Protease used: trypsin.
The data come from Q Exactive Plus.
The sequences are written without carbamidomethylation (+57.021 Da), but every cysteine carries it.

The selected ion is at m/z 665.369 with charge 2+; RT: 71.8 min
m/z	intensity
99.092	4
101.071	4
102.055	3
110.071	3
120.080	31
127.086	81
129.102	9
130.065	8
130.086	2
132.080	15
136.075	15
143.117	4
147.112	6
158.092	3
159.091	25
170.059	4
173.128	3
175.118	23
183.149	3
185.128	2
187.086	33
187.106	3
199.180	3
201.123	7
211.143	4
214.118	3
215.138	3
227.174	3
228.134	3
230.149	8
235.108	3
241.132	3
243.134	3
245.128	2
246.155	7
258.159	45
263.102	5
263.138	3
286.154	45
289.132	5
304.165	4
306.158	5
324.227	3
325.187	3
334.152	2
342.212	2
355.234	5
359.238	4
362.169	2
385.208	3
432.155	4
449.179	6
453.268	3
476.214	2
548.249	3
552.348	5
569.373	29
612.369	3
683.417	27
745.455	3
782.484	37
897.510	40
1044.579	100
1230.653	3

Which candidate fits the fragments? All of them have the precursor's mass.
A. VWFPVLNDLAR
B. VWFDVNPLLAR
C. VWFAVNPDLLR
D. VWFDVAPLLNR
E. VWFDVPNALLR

VWFDVNPLLAR, labeled B.

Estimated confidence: confident, 99%
Interpreted peaks: 120.080 immonium F, 158.092 y1-NH3, 159.091 immonium W, 175.118 y1, 183.149 PL-CO internal, 185.128 LA internal, 199.180 LL-CO internal, 211.143 PL internal, 214.118 VN internal, 227.174 LL internal, 235.108 FD-CO internal, 246.155 y2, 258.159 a2, 263.102 FD internal, 286.154 b2, 306.158 WF-CO internal, 324.227 PLL internal, 325.187 NPL internal, 334.152 WF internal, 342.212 y6^2, 359.238 y3, 362.169 FDV internal, 449.179 WFD internal, 476.214 FDVN internal, 548.249 b4, 552.348 y5-NH3, 569.373 y5, 683.417 y6, 782.484 y7, 897.510 y8, 1044.579 y9, 1230.653 y10